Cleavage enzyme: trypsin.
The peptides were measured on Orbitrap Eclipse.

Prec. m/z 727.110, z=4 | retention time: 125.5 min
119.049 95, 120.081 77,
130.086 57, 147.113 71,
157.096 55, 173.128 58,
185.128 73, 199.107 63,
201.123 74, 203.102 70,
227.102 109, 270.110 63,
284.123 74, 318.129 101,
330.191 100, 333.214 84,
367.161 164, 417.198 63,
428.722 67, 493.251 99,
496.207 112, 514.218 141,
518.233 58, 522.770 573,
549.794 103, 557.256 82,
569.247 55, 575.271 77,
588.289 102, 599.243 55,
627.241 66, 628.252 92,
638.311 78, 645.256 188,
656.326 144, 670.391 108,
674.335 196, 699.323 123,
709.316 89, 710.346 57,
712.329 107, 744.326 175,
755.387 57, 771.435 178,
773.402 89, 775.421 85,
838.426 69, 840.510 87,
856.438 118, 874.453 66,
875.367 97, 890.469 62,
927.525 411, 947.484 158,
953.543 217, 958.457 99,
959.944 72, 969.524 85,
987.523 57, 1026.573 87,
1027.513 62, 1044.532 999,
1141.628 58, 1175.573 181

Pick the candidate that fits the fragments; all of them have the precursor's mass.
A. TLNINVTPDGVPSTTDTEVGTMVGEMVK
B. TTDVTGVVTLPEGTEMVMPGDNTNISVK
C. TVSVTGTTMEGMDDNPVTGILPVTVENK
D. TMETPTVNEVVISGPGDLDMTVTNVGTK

Answer: B (TTDVTGVVTLPEGTEMVMPGDNTNISVK). Matched b and y ions by option: 2 for A, 18 for B, 2 for C and 1 for D.

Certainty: 99%
Identified fragments: 130.086 (y1-NH3+); 147.113 (y1+); 157.096 (int(GV)); 173.128 (int(VT-CO)); 199.107 (int(PE-CO)); 201.123 (int(VT)); 203.102 (b2+); 227.102 (int(PE)); 270.110 (int(PGD)); 284.123 (int(PEG)); 318.129 (b3+); 333.214 (y3+); 417.198 (b4+); 514.218 (int(PEGTE)); 522.770 (y10++); 557.256 (b6-H2O+); 575.271 (b6+); 588.289 (y11++); 599.243 (int(PGDNTN)); 645.256 (int(PEGTEM)); 656.326 (b7-H2O+); 674.335 (b7+); 755.387 (b8-H2O+); 773.402 (b8+); 775.421 (y7+); 856.438 (b9-H2O+); 874.453 (b9+); 890.469 (y8+); 947.484 (y9+); 959.944 (y18++); 969.524 (b10-H2O+); 987.523 (b10+); 1027.513 (y10-NH3+); 1044.532 (y10+); 1175.573 (y11+)